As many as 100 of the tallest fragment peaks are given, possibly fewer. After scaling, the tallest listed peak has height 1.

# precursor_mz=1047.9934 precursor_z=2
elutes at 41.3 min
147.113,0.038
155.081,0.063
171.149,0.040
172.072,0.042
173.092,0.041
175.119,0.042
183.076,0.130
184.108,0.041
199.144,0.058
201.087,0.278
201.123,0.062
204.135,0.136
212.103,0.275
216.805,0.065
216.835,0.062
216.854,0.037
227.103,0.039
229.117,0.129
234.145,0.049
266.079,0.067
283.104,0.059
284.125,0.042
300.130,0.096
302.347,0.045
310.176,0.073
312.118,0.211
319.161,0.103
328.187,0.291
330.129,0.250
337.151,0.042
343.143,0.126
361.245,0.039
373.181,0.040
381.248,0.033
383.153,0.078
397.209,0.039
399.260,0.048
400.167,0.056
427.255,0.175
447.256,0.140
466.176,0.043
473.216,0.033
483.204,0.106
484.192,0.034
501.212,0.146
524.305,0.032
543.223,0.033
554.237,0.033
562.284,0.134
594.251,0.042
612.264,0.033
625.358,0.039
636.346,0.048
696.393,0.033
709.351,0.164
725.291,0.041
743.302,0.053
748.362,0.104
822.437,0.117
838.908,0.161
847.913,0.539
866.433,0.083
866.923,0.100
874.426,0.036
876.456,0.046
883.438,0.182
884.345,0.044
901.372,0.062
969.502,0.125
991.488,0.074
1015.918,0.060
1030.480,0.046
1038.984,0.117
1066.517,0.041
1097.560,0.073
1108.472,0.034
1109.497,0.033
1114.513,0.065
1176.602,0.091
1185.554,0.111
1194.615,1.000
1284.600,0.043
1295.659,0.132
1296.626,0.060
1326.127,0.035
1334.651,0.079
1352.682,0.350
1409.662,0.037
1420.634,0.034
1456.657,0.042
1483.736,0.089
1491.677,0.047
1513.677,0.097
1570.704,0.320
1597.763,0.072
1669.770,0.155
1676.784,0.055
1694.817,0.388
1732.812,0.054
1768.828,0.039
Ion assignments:
| m/z | ion |
|---|---|
| 147.113 | y1 |
| 204.135 | y2 |
| 319.161 | y3 |
| 447.256 | y4 |
| 562.284 | y5 |
| 709.351 | y6 |
| 822.437 | y7 |
| 969.502 | y8 |
| 1097.560 | y10 |
| 1194.615 | y11 |
| 1295.659 | y12 |
| 1352.682 | y13 |
| 1483.736 | y14 |
| 1597.763 | y15 |
| 1694.817 | y16 |
| 847.913 | y16++ |
| 883.438 | y17++ |
| 201.087 | b2 |
| 330.129 | b3 |
| 612.264 | b6 |
| 743.302 | b7 |
| 901.372 | b9 |
| 1176.602 | y11-H2O |
| 838.908 | y16-H2O++ |
| 874.426 | y17-H2O++ |
| 183.076 | b2-H2O |
| 312.118 | b3-H2O |
| 383.153 | b4-H2O |
| 594.251 | b6-H2O |
| 725.291 | b7-H2O |
| 884.345 | b9-NH3 |
| 1108.472 | b12-H2O |
| 173.092 | a2 |
| 1038.984 | p-H2O++ |
| 155.081 | internal-PG |
| 184.108 | internal-PN-CO |
| 212.103 | internal-PN |
| 343.143 | internal-PNM |
| 400.167 | internal-PNMG |
| 501.212 | internal-PNMGT |
Likeliest peptide: EAEAPNMGTPGAFLFDKDGK
Estimated probability: 0.99
Calculated mass: 2093.9728 Da | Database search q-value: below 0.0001 | Protein's organism: Giardia duodenalis | Stretches of unproven order: E1-A2, G11-A12
Probable second peptide in the scan: EVVVVGGGDVAC[Carbamidomethyl]EEATYLTK/2 at m/z 1048.51, with b2 229.117, b3 328.187, y3 361.245, b4 427.255, y4 524.305, y5 625.358, y6 696.393, y9 1114.513, y13 1456.657, y14 1513.677, y15 1570.704, y16 1669.770

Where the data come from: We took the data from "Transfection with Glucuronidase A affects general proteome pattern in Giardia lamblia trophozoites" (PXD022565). Sample: Giardia duodenalis assemblage B. Sample details: strain: WBC6; material: trophozoites; genotype: wild type (untransfected); medium: modified TYI-S-33. Proteins were proteolysed with trypsin. Run on Q Exactive HF, fragmented with HCD.